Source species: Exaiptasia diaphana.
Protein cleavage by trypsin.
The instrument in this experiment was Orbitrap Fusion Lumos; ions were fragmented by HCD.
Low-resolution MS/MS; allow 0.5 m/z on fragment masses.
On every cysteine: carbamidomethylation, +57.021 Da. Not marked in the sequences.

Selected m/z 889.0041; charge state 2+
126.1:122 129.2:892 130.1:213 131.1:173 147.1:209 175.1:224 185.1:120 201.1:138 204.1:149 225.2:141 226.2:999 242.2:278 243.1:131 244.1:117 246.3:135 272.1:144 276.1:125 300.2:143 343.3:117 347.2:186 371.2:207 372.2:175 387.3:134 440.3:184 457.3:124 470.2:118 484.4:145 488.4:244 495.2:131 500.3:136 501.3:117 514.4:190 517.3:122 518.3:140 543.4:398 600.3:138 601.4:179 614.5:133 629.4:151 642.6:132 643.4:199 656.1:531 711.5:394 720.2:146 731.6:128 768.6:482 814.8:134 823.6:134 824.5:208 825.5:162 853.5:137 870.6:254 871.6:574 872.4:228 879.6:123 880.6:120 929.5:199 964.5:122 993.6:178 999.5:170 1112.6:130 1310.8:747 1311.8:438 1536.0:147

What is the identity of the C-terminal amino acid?
Lysine, K.

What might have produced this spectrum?
IQPKPTIQCPAPVTVK
Conf.: 99%

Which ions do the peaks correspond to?
ion	m/z
y1	147.1
y2	246.3
y3	347.2
y5	543.4
y6	614.5
y7	711.5
y8	871.6
y9	999.5
y9²⁺	500.3
y10	1112.6
y12	1310.8
y12²⁺	656.1
y13²⁺	720.2
y14	1536.0
y14²⁺	768.6
b2	242.2
y1-H2O	129.2
b2-NH3	225.2
y8 iso1	872.4
y12 iso1	1311.8

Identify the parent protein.
Sushi, von Willebrand factor type A, EGF and pentraxin domain-containing protein 1-like (A0A913XUV3), residues 658 to 673 (other genes whose proteins hold it: 1).